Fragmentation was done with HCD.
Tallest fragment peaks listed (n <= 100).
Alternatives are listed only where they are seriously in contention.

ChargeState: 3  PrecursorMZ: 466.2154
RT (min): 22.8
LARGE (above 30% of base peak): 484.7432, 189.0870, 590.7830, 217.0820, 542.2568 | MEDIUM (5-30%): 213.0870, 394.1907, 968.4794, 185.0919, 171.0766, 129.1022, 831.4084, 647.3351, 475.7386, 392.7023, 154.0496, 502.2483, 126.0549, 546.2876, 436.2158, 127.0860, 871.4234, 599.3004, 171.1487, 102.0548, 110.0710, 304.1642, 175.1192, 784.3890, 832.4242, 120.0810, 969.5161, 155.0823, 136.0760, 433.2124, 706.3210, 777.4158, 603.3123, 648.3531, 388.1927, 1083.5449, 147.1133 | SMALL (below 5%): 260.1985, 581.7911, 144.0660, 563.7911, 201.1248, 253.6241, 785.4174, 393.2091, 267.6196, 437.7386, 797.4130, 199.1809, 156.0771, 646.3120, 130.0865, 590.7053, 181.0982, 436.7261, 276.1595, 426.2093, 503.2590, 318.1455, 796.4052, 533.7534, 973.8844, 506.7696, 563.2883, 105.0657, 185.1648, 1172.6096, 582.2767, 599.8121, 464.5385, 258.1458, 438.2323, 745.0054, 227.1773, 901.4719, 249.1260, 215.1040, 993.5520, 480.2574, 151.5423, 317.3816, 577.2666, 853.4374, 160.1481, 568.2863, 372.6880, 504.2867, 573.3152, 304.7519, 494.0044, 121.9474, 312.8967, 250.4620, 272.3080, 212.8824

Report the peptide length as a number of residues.
A total of 12 residues.

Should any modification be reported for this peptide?
None to report.

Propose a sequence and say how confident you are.
SEPDPSHTLEER [0.99]

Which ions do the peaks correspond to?
102.05	immonium E
110.07	immonium H
175.12	y1
185.09	internal PS
189.09	a2
213.09	internal PD
217.08	b2
304.16	y2
392.70	y6++
394.19	y10+++
436.22	y7++
475.74	y8-H2O++
484.74	y8++
542.26	y9++
546.29	y4
590.78	y10++
647.34	y5
784.39	y6
871.42	y7
968.48	y8